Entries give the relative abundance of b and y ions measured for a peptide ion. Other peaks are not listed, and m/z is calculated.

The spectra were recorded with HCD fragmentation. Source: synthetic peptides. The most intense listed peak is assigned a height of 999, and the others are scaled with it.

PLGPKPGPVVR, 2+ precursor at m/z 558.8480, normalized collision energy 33
175.119 238 y1
211.144 145 b2
268.166 151 b3
274.187 16 y2
312.695 36 y6 2+
365.218 18 b4
376.742 40 y7 2+
425.269 67 y8 2+
453.780 719 y9 2+
493.313 95 b5
510.322 430 y10 2+
527.330 58 y5
624.383 999 y6
752.478 49 y7
843.509 24 b9
849.531 182 y8
906.552 376 y9
942.577 34 b10
1019.636 63 y10

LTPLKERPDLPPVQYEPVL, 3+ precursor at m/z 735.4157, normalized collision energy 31
132.102 110 y1
215.139 166 b2
231.170 138 y2
312.192 22 b3
328.223 999 y3
425.276 20 b4
457.266 33 y4
468.287 11 b8 2+
525.801 14 b9 2+
553.371 6 b5
582.343 97 b10 2+
630.869 89 b11 2+
679.396 33 b12 2+
682.413 11 b6
728.930 251 b13 2+
792.959 518 b14 2+
826.438 7 y14 2+
838.515 37 b7
874.491 123 b15 2+
939.012 324 b16 2+
987.538 17 b17 2+
1037.073 22 b18 2+
1041.562 15 y9
1050.594 65 b9
1163.678 107 b10
1260.731 17 b11
1456.852 39 b13
1584.911 10 b14

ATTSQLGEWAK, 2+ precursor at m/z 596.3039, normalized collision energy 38
147.113 999 y1
173.092 479 b2
218.150 321 y2
404.229 589 y3
533.272 109 y4
590.293 927 y5
703.377 585 y6
831.436 160 y7
918.468 343 y8
1019.516 243 y9

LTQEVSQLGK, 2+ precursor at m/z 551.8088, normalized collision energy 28
147.113 233 y1
204.134 277 y2
215.139 592 b2
317.218 155 y3
343.198 120 b3
444.743 660 y8 2+
472.240 161 b4
495.267 488 y9 2+
532.309 717 y5
571.309 79 b5
631.377 513 y6
760.420 940 y7
888.479 999 y8
989.526 264 y9

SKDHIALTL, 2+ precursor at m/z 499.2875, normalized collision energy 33
132.102 550 y1
216.134 69 b2
233.150 999 y2
234.614 7 b4 2+
291.156 87 b5 2+
326.674 337 b6 2+
331.161 45 b3
346.234 22 y3
383.216 233 b7 2+
433.740 161 b8 2+
455.771 4 y8 2+
468.220 273 b4
530.355 4 y5
581.304 298 b5
652.341 673 b6
667.414 10 y6
765.425 527 b7
782.441 12 y7
866.473 168 b8

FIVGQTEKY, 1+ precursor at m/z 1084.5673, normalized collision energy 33
261.160 999 b2
310.176 615 y2
360.228 260 b3
417.250 156 b4
439.219 163 y3
540.266 537 y4
545.308 166 b5
646.356 200 b6
668.325 103 y5
725.346 670 y6
775.398 105 b7
824.415 555 y7
903.493 88 b8
937.499 47 y8

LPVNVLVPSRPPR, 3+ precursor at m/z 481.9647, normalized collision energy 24
175.119 18 y1
211.144 155 b2
310.213 46 b3
355.209 62 y6 2+
404.743 92 y7 2+
424.255 33 b4
461.285 341 y8 2+
510.819 190 y9 2+
523.324 50 b5
567.841 999 y10 2+
617.375 798 y11 2+
665.901 538 y12 2+
709.410 21 y6

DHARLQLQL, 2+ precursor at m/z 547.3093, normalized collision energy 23
132.102 17 y1
253.093 142 b2
260.160 109 y2
324.130 28 b3
361.191 46 b6 2+
373.245 60 y3
417.733 118 b7 2+
480.231 26 b4
481.762 999 b8 2+
489.796 73 y8 2+
501.303 14 y4
593.315 33 b5
614.387 11 y5
721.374 115 b6
770.488 32 y6
834.458 204 b7
841.525 116 y7
962.517 32 b8

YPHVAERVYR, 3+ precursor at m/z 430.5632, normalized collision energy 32
175.119 123 y1
261.123 61 b2
297.180 50 y4 2+
338.182 45 y2
361.701 18 y5 2+
397.219 281 y6 2+
398.182 16 b3
437.251 57 y3
446.754 857 y7 2+
515.283 999 y8 2+
563.809 436 y9 2+
793.432 36 y6
892.500 24 y7
952.500 5 b8

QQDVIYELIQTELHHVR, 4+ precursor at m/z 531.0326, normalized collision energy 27
175.119 70 y1
257.124 31 b2
274.187 60 y2
274.656 26 y4 2+
331.198 25 y5 2+
340.518 21 y8 3+
372.151 42 b3
378.212 116 y9 3+
395.720 23 y6 2+
411.246 125 y3
415.907 57 y10 3+
446.243 273 y7 2+
471.220 308 b4
510.273 711 y8 2+
513.276 99 y12 3+
548.305 137 y4
550.970 18 y13 3+
566.815 999 y9 2+
584.304 489 b5
623.357 801 y10 2+
661.389 77 y5
687.878 588 y11 2+
747.367 167 b6
769.410 383 y12 2+
790.432 63 y6
825.952 21 y13 2+
876.410 281 b7
891.480 154 y7
989.494 93 b8
1019.538 73 y8
1132.622 14 y9

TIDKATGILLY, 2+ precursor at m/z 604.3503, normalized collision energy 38
182.081 728 y1
215.139 187 b2
295.165 486 y2
330.166 81 b3
400.729 25 b8 2+
458.261 93 b4
529.298 198 b5
630.346 100 b6
687.367 428 b7
800.451 999 b8
913.535 407 b9
993.562 50 y9
1026.619 26 b10

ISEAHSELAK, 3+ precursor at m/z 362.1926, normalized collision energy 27
147.113 278 y1
201.123 53 b2
218.150 152 y2
269.635 5 b5 2+
330.166 39 b3
331.234 79 y3
342.687 275 y6 2+
377.672 9 b7 2+
378.206 405 y7 2+
401.203 19 b4
442.727 88 y8 2+
460.277 46 y4
486.243 999 y9 2+
538.262 87 b5
547.309 316 y5
684.367 211 y6
754.337 155 b7
755.405 242 y7
867.421 5 b8
884.447 10 y8

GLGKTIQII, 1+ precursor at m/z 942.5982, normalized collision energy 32
228.134 112 b3
356.229 634 b4
457.277 999 b5
570.361 945 b6
698.420 750 b7
811.504 645 b8